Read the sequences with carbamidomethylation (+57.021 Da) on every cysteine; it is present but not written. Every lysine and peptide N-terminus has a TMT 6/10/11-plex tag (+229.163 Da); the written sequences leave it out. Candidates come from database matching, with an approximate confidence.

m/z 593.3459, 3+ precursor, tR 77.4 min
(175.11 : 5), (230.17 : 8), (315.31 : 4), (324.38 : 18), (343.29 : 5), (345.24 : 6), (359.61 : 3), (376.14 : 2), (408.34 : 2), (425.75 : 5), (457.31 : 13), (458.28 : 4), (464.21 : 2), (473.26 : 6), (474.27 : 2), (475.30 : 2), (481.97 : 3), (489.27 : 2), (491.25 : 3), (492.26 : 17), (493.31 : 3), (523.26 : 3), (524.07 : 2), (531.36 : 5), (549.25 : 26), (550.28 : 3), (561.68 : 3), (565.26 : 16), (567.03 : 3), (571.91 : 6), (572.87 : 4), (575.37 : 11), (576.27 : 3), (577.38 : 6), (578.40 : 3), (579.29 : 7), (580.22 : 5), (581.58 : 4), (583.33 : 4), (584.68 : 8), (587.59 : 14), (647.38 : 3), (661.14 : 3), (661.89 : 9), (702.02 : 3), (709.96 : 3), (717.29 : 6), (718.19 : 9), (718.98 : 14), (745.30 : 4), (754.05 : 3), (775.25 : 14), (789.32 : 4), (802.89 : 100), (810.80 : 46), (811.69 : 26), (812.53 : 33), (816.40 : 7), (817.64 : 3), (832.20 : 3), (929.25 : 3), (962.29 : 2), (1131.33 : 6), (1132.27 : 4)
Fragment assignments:
m/z 175.11: y1
m/z 647.38: y3
m/z 324.38: y3++
m/z 531.36: y7++
m/z 718.19: y10++
m/z 343.29: b1
m/z 457.31: b2
m/z 717.29: b4
m/z 816.40: b5
m/z 802.89: b10++
m/z 587.59: p-H2O+++
m/z 458.28: b2 13C
Best hit: INPYVLSDKDR (confidence 99%)
PTMs: only the fixed ones
Formula: C74[13C]8H134N18[15N]2O23
Backbone bonds with an ion: 6 of 10

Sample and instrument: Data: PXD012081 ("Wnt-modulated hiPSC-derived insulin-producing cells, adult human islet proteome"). Sample origin: Homo sapiens. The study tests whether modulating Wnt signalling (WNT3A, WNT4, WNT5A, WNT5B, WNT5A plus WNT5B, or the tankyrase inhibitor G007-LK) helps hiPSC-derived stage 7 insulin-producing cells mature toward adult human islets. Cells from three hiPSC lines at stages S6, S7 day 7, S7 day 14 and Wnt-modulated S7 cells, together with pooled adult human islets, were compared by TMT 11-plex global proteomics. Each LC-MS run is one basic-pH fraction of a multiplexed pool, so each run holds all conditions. Sample conditions: run type: fraction series; material: hiPSC-derived pancreatic endocrine cells and adult pancreatic islets (mixed in TMT pool); extract: basic pH reversed-phase peptide fraction. Proteins were subjected to digestion with trypsin. Mass spectrometer Orbitrap Fusion, fragmentation CID. Fragments were measured at unit resolution, so match them within 0.5 m/z.